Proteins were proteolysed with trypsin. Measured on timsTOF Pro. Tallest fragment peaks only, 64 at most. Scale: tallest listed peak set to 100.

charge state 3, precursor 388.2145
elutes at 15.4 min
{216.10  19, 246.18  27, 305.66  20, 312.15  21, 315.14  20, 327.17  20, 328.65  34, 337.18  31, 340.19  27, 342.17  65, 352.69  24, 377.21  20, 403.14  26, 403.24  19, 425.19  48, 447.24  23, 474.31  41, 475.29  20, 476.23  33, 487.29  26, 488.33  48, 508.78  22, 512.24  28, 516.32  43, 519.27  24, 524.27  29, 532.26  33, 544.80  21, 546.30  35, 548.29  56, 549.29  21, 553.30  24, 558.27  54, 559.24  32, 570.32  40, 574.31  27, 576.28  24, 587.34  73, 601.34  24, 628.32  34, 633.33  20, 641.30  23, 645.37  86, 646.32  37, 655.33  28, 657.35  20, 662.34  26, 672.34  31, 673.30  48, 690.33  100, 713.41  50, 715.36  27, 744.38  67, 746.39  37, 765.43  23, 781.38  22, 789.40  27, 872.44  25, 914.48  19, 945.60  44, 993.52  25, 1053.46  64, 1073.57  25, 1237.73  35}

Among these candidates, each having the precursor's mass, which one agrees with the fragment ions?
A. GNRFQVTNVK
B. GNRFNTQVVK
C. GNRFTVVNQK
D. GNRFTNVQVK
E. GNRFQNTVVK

D, peptide GNRFTNVQVK. The matched b and y ions number 2 for A, 3 for B, 3 for C, 6 for D and 2 for E.

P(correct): 0.98
Fragment annotation: b(6) at 690.33 | y(5) at 587.34 | a(5) at 548.29 | b(5)-H2O at 558.27 | b(6)-NH3 at 673.30 | y(5)-NH3 at 570.32 | y(2) at 246.18 | b(7) at 789.40 | a(6) at 662.34 | b(5) at 576.28 | y(9)++ at 553.30